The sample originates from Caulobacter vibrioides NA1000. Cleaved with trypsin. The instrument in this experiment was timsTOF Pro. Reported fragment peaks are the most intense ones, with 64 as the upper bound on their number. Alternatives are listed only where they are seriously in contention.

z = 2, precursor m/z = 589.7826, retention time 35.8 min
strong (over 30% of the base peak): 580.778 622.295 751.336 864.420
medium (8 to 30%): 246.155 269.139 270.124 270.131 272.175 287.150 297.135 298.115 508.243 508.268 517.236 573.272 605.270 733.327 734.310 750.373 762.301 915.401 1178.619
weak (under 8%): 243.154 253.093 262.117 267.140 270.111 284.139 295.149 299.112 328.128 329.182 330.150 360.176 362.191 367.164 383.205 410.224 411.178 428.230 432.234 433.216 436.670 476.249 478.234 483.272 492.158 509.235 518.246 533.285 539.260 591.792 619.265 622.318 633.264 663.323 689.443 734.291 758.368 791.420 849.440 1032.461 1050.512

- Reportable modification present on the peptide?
  No, none.

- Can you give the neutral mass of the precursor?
  Taking the proton mass 1.00728 off the m/z and then multiplying by 2 gives 1177.551 Da.

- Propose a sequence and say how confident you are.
  QWLENFDAR
Chance of being right: 0.99

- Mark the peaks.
  - y(6), 751.336
- p-H2O(2+), 580.778
- y(7), 864.420
- y(5), 622.295
- b(7)-H2O, 915.401
- a(2), 287.150
- y(6)-NH3, 734.310
- y(2), 246.155
- y(4), 508.243
- b(2)-NH3, 298.115
- y(6)-H2O, 733.327
- y(5)-NH3, 605.270
- b(2)-H2O, 297.135
- y(8)-NH3(2+), 517.236
- b(3), 428.230
- y(8), 1050.512
- b(4)-H2O, 539.260
- b(3)-H2O, 410.224
- y(6)-H2O(2+), 367.164
- int. NF, 262.117

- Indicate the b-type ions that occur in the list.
  b3.

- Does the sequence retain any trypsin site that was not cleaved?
  No missed cleavages.

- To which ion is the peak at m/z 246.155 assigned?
  For m/z 246.155, the assignment is y(2): the last 2 residues (AR), charge 1+.

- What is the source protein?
  Cyclopropane fatty acid synthase-like protein (CCNA_02684, A0A0H3CCT6), residues 281 to 289.